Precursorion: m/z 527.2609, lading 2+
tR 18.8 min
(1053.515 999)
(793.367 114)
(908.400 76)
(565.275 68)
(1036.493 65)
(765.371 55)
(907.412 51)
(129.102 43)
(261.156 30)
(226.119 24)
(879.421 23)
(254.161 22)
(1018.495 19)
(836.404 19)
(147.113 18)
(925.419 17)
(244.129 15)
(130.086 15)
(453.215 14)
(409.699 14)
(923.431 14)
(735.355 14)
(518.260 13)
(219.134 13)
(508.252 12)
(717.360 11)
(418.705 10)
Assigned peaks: 129.102 y1-H2O, 130.086 y1-NH3, 147.113 y1, 244.129 y2-NH3, 261.156 y2, 508.252 b4, 518.260 precursor-H2O++, 565.275 b5, 765.371 a7, 793.367 b7, 879.421 a8, 907.412 b8, 1053.515 precursor
Call: RTYSGPMNK
Confidence: 99%
Modified residues: none
Chemical formula: C44H72N14O14S
Matched intensity: 81%
Bonds covered: 4 of 8
Protein: Protein POF1B (POF1B, Q8WVV4)
Residues: 53-61
Protein's organism: Homo sapiens
Precursor neutral mass: 1052.507 Da

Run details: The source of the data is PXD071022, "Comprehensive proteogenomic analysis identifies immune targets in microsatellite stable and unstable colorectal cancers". The sample is from Homo sapiens. Experimental condition: material: primary tumor tissue (colon); clinical group: colorectal adenocarcinoma; extract: HLA class I peptides (W6/32 immunoprecipitation). These are peptides measured without any protease digest. Instrument of acquisition: Orbitrap Ascend.